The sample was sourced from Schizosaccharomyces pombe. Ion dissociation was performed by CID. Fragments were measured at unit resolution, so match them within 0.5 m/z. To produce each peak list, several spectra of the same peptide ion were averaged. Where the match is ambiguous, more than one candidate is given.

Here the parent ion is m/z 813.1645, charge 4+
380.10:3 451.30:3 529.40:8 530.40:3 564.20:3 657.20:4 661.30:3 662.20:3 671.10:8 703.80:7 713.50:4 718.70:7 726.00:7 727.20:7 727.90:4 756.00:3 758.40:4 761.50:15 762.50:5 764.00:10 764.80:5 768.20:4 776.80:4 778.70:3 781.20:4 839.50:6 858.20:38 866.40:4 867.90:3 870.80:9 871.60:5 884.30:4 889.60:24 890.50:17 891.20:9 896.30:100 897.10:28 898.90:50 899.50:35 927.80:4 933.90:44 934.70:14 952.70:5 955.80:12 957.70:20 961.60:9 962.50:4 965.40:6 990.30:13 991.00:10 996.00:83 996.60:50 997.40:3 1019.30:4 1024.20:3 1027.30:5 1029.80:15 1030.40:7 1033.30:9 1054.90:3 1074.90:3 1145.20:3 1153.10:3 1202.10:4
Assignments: 529.40: y5 | 761.50: y13(2+) | 870.80: y15(2+) | 898.90: y16(2+) | 955.80: y17(2+) | 1145.20: y20(2+) | 764.00: y20(3+) | 858.20: y23(3+) | 896.30: y24(3+) | 996.00: y27(3+) | 380.10: b3 | 451.30: b4 | 564.20: b5 | 961.60: b9 | 756.00: b14(2+) | 933.90: y8 or y25(3+) | 957.70: y26(3+) or b18(2+) | 1029.80: y28(3+) or b19-NH3(2+) | 530.40: y5+i | 962.50: b9+i
Top candidate: YTDAINGLLNHQIGFADAC[+57.0215]IEIYKPISGR
Posterior probability: 0.99
Next best: nothing close
Modified residues: carbamidomethylation on C19
Molecular formula: C145H225N39O44S
Calculated mass: 3248.6288 Da
Bonds covered: 11 of 28
From protein: Protein hob1 (hob1, O74352)
Protein's organism: Schizosaccharomyces pombe
Order not shown by the fragments: Y1-T2, G7-L9, N10-Q12, F15-A16, D17-K24, P25-R29